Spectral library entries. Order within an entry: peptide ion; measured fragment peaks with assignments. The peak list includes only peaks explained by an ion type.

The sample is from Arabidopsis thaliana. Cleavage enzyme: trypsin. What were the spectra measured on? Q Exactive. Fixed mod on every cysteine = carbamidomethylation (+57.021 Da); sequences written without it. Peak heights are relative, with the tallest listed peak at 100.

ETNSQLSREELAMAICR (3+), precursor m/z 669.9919
- 175.1194|45 (y1)
- 203.1028|15 (a2)
- 216.0982|17 (int(TN))
- 231.0973|16 (b2)
- 327.1308|18 (b3-H2O)
- 414.1648|28 (b4-H2O)
- 448.2344|30 (y3)
- 502.2289|16 (int(SREE))
- 519.2753|67 (y4)
- 650.3135|83 (y5)
- 668.3279|83 (y11++)
- 721.3542|100 (y6)
- 724.8675|56 (y12++)
- 788.9017|30 (y13++)
- 832.4105|55 (y14++)
- 834.4381|31 (y7)
- 889.4391|59 (y15++)
- 1027.4629|18 (b9-H2O)
- 1156.5245|21 (b10-H2O)
- 1174.5452|14 (b10)
Estimated probability: 99%

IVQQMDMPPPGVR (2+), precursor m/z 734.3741
- 101.0715|34 (Q immonium)
- 175.1201|26 (y1)
- 185.1659|27 (a2)
- 213.1583|14 (b2)
- 525.3150|25 (y5)
- 619.2961|31 (y11-H2O++)
- 622.3703|100 (y6)
- 753.4059|32 (y7)
- 868.4304|32 (y8)
- 999.4706|35 (y9)
- 1127.5437|34 (y10)
- 1255.6145|21 (y11)
Estimated probability: 99%

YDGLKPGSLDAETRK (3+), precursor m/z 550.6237
- 129.1027|100 (y1-H2O)
- 130.0867|20 (y1-NH3)
- 136.0761|97 (Y immonium)
- 147.1131|23 (y1)
- 251.1029|17 (a2)
- 279.0975|16 (b2)
- 302.6746|7 (y5++)
- 336.1191|9 (b3)
- 360.1877|6 (y6++)
- 404.2644|8 (y3)
- 533.3087|5 (y4)
- 537.2868|19 (y10++)
- 601.3309|10 (y11++)
- 604.3420|14 (y5)
- 686.3876|12 (y13++)
- 686.8864|15 (y13++ 13C)
- 719.3718|21 (y6)
- 743.8959|16 (y14++)
- 818.4071|6 (b8)
- 976.5136|5 (y9)
- 1073.5615|39 (y10)
Estimated probability: 99%